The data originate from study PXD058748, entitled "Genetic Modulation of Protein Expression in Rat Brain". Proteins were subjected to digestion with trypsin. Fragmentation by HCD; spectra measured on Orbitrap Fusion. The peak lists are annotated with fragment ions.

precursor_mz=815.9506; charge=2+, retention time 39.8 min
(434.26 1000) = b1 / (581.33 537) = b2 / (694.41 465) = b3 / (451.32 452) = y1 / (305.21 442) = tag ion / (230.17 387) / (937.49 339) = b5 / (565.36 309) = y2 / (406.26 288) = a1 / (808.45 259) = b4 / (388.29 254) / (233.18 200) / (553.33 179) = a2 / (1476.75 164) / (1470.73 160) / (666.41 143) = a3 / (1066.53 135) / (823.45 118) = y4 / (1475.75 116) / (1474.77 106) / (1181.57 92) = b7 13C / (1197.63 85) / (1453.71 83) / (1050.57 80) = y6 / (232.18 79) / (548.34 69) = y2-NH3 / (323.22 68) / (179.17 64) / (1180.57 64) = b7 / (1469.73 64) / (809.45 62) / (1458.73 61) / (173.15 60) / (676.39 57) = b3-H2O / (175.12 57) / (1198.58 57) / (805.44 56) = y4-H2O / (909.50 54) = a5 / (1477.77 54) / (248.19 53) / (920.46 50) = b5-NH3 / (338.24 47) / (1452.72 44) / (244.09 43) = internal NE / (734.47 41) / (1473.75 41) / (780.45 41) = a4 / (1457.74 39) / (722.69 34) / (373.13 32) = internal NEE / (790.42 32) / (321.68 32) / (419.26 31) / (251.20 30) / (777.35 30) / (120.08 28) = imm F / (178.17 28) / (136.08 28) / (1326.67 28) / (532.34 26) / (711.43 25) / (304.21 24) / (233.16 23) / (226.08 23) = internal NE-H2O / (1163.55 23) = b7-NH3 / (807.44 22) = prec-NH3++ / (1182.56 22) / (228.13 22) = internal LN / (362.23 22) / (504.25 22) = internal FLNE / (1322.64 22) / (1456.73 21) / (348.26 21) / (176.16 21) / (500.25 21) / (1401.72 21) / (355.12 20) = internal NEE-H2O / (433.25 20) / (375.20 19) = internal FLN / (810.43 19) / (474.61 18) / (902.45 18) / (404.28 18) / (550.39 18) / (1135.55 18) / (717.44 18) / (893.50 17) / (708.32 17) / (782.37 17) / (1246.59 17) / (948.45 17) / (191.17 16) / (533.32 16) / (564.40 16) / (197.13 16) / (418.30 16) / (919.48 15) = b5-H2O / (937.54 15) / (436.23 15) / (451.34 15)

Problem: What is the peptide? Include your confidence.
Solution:
1. (+304.21)-EFLNEENK(+304.21) (99%)

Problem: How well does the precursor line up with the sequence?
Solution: Calculated m/z: 815.9502; error: +0.4 ppm.

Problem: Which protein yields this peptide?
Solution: Formin-like 2 (Fmnl2, A0ABK0LBX3), residues 124 to 131; number of other genes with the same peptide: 1.